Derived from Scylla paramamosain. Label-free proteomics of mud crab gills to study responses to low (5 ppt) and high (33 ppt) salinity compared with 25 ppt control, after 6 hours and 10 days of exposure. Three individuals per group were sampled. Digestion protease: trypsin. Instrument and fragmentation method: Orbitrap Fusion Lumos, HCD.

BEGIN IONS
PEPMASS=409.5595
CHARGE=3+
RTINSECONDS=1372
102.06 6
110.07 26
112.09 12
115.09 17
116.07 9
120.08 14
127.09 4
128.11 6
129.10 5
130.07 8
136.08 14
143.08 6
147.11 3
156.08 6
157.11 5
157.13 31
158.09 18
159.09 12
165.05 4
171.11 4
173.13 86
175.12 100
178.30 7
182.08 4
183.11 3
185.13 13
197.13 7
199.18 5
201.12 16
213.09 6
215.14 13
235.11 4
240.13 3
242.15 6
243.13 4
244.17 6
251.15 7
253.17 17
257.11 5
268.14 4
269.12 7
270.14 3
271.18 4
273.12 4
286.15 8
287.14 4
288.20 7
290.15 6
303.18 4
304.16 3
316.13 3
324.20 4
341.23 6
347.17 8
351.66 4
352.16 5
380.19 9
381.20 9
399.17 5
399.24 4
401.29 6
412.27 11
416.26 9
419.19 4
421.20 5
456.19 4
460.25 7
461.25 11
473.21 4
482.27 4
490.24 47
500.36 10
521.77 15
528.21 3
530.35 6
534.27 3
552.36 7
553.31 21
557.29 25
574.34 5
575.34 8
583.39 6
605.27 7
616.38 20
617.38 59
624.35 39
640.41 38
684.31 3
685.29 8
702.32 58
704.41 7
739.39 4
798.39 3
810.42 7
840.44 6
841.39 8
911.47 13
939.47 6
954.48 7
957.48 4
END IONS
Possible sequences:
1) IAALRPDWER (firm)
Modifications: none
Error: -0.1 ppm
Explained intensity: 38%
Bonds covered: 7 of 9
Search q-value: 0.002
Species: Scylla paramamosain
Neutral mass: 1225.657 Da
Identified fragments: 102.06 is E immonium; 112.09 is R-NH3 immonium; 157.11 is y(1)-H2O; 157.13 is a(2); 158.09 is y(1)-NH3; 159.09 is W immonium; 175.12 is y(1); 185.13 is b(2); 286.15 is y(2)-H2O; 287.14 is y(2)-NH3; 304.16 is y(2); 341.23 is internal ALR; 351.66 is y(5)++; 399.17 is internal PDW; 412.27 is internal AALR; 421.20 is y(6)-NH3++; 473.21 is y(3)-NH3; 482.27 is internal LRPD; 490.24 is y(3); 521.77 is y(8)++; 528.21 is internal PDWE; 557.29 is y(9)++; 605.27 is y(4); 684.31 is y(5)-H2O; 685.29 is y(5)-NH3; 702.32 is y(5); 841.39 is y(6)-NH3; 954.48 is y(7)-NH3